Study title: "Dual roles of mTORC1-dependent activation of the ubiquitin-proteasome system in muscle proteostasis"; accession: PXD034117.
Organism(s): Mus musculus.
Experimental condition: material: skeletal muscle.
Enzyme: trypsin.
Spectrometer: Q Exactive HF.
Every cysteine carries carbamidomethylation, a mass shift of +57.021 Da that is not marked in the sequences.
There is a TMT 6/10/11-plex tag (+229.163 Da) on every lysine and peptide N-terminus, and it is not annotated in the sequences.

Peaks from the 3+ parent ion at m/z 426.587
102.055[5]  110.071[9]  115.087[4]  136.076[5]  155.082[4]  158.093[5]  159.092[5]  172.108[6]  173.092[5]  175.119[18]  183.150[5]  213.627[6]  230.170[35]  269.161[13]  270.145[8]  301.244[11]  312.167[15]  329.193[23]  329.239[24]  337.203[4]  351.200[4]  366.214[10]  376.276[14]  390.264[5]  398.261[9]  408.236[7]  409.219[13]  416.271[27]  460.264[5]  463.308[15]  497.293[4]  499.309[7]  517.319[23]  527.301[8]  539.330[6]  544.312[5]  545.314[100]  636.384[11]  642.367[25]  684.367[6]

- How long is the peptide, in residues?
  Its length is 10 residues.

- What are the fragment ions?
  175.119 y1; 329.193 y3; 213.627 y4 2+; 539.330 y5; 636.384 y6; 329.239 b1; 416.271 b2; 545.314 b3; 642.367 b4; 158.093 y1-NH3; 312.167 y3-NH3; 408.236 y4-H2O; 409.219 y4-NH3; 398.261 b2-H2O; 527.301 b3-H2O; 301.244 a1; 517.319 a3; 155.082 internal PG; 102.055 imm(E); 230.170 tag ion

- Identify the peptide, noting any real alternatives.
  VSEPPLPPGR (0.99)

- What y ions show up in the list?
  y1, y3, y4, y5 and y6.

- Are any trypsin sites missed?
  None present.

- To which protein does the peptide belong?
  Titin (Ttn, A2ASS6), residues 27081 to 27090.